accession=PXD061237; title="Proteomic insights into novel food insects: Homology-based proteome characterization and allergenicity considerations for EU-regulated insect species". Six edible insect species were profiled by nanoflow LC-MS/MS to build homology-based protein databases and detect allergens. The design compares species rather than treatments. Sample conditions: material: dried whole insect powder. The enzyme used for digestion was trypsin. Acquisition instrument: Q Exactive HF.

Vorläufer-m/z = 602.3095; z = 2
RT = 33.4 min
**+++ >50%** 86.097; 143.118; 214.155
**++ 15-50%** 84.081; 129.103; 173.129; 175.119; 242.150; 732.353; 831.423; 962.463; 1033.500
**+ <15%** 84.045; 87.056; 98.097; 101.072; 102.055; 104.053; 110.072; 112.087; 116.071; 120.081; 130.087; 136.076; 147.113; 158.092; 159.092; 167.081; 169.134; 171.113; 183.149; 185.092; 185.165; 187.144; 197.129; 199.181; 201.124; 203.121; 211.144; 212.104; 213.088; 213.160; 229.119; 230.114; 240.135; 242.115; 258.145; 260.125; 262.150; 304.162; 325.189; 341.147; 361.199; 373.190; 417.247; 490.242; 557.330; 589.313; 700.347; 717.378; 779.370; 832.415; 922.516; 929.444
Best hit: (+57.02)-LAMVEADLER
ID confidence: 0.80
Could also be: n/a
Measured neutral mass: 1202.604 Da
Assignments:
143.118: a1
214.155: a2
86.097: Imm-L/I
242.150: b2
962.463: y8
175.119: y1
831.423: y7
1033.500: y9
732.353: y6
417.247: y3
84.045: Imm-E-H2O
201.124: VE-CO internal
102.055: Imm-E
373.190: b3
304.162: y2
104.053: Imm-M
158.092: y1-NH3
171.113: b1
229.119: VE internal
112.087: Imm-R-NH3